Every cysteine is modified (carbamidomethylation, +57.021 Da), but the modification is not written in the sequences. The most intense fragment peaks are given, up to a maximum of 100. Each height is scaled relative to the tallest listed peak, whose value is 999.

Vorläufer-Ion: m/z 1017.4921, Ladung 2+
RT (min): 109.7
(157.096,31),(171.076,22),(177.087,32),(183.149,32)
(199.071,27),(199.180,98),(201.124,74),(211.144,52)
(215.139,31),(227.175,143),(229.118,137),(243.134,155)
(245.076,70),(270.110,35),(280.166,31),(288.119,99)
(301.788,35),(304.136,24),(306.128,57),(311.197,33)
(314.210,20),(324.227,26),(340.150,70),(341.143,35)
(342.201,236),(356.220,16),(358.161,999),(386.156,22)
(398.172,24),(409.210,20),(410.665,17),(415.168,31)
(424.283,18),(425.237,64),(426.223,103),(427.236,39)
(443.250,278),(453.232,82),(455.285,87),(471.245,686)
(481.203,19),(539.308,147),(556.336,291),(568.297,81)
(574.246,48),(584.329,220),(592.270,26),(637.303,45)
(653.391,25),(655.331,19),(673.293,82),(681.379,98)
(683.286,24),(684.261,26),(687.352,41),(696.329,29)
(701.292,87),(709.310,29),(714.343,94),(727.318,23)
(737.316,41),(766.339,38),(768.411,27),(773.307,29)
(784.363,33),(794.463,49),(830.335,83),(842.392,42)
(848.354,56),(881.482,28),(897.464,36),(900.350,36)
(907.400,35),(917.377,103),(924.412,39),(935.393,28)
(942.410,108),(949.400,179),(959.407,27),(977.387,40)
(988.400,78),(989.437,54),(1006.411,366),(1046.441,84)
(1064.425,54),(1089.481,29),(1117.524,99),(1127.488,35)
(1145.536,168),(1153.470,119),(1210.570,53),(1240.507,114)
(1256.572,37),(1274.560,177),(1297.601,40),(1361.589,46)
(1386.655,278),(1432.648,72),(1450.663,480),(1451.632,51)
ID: LEDLLPLSFGPDQM(+15.99)GVESA, probability 99%
Modified residues: oxidation on M14
Calculated mass: 2032.9663 Da
Matched intensity: 67%
Source protein: CMP/dCMP-type deaminase domain-containing protein (SMACR_12837, A0A8S8ZZ39)
Protein positions: 161-179
Order not fixed by the main ion series: L1-E2, P11-D12, Q13-V16, S18-A19
Interpreted peaks:
- 177.087: y2 +SA
- 306.128: y3 +E
- 737.316: y7
- 949.400: y9 +PD
- 1006.411: y10 +G
- 1153.470: y11 +F
- 1240.507: y12 +S
- 1450.663: y14 +PL
- 243.134: b2 +LE
- 358.161: b3 +D
- 471.245: b4 +L
- 584.329: b5 +L
- 681.379: b6 +P
- 794.463: b7 +L
- 881.482: b8 +S
- 288.119: y3-H2O
- 942.410: y10-CH4SO
- 988.400: y10-H2O
- 1089.481: y11-CH4SO
- 1386.655: y14-CH4SO
- 1432.648: y14-H2O
- 340.150: b3-H2O
- 453.232: b4-H2O
- 215.139: a2
- 443.250: a4
- 556.336: a5
- 653.391: a6
- 157.096: int. GV
- 183.149: int. LP-CO
- 199.180: int. LL-CO
- 201.124: int. LS
- 211.144: int. LP
- 227.175: int. LL
- 229.118: int. DL
- 245.076: int. ED
- 270.110: int. GPD
- 324.227: int. LLP
- 341.143: int. PDQ
- 342.201: int. DLL

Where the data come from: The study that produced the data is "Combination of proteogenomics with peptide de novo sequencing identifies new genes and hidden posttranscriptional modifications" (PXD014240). The biological material was derived from Sordaria macrospora. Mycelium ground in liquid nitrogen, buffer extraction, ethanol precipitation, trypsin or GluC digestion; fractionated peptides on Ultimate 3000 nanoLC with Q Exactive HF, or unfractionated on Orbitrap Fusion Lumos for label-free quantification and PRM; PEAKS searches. Sample conditions: strain: R19027 (wild type); genotype: wild type; genome: PRJNA391581; material: mycelium; time: 7 days; medium: BMM liquid medium; method: trypsin digestion, pH 8. Digestion was done with trypsin.